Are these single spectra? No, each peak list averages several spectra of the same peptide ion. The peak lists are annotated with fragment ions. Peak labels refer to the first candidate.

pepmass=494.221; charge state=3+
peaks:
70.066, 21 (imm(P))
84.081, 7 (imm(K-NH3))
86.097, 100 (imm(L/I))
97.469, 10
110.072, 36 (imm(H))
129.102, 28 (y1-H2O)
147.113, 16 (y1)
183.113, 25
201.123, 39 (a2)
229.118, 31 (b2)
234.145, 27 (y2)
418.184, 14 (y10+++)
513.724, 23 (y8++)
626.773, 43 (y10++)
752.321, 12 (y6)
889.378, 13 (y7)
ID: IDPEHHTC[Carbamidomethyl]QESK [99%]
PTMs: carbamidomethylation on C8; Molecular formula: C60H93N19O23S; Matched intensity: 92%; Taxon: Escherichia coli; Residues whose order the peaks leave open: I1-D2, P3-E4, T7-E10

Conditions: Organism: Escherichia coli. Fragmentation type: HCD.